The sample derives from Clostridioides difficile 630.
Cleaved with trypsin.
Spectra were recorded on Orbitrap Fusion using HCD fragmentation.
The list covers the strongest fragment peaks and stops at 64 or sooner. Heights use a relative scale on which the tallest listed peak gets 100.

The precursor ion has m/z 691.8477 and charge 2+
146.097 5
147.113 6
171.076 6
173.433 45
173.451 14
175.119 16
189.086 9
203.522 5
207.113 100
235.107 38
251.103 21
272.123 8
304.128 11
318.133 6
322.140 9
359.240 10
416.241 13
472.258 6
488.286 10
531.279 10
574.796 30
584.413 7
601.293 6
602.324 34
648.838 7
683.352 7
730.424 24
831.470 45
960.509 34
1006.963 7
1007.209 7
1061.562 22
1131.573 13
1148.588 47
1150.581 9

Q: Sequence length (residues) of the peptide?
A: Peptide length = 12 residues.

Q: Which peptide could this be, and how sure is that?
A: SFSTETKNELAR, 99%

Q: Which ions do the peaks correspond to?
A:
- 171.076: int. ST-H2O
- 175.119: y1
- 189.086: int. ST
- 207.113: a2
- 235.107: b2
- 304.128: b3-H2O
- 322.140: b3
- 359.240: y3
- 416.241: y7++
- 488.286: y4
- 531.279: y9++
- 574.796: y10++
- 602.324: y5
- 730.424: y6
- 831.470: y7
- 960.509: y8
- 1061.562: y9
- 1131.573: y10-NH3
- 1148.588: y10

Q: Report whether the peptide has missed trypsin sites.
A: The chain stayed uncut after K7, which makes 1.

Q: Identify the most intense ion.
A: What appears at m/z 207.113 is a2, namely the first 2 residues (SF), charge 1+, minus CO.